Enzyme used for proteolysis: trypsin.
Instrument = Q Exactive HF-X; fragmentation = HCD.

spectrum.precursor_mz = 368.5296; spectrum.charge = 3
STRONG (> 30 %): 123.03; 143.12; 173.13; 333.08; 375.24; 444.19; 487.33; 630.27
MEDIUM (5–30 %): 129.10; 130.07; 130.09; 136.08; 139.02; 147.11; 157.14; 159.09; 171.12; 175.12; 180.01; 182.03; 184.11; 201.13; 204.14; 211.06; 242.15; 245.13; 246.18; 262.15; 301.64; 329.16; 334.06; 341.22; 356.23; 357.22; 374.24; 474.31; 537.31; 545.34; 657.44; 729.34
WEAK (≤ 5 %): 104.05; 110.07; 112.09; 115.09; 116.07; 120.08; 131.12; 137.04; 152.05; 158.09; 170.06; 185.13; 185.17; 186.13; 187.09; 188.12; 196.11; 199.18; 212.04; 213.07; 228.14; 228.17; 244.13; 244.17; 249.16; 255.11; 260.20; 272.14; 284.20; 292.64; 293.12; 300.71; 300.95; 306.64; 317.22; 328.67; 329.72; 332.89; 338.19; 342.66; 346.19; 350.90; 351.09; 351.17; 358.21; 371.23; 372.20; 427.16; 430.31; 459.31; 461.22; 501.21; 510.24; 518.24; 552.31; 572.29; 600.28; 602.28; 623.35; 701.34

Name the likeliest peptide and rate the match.
1. DRGDWVISR 99%

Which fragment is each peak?
375.24 y3 | 444.19 b4 | 630.27 b5 | 262.15 y2 | 175.12 y1 | 159.09 imm. W | 474.31 y4 | 245.13 y2-NH3 | 729.34 b6 | 329.16 b3 | 158.09 y1-NH3 | 701.34 a6 | 602.28 a5 | 358.21 y3-NH3 | 255.11 b2-NH3 | 188.12 y3 2+ | 306.64 b5-H2O 2+ | 272.14 b2 | 112.09 imm. R-NH3 | 427.16 b4-NH3

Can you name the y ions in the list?
y1, y2, y3 and y4.

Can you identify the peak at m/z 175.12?
m/z 175.12, ion y1, the last residue (R), charge 1+.

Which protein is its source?
Isoleucine--tRNA ligase (ileS, A0AB35FYW9, Leuconostoc gelidum), residues 449 to 457; the same sequence is also encoded elsewhere (other genes: 4).

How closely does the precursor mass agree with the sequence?
Theoretical m/z = 368.5246, thus error = +13.6 ppm.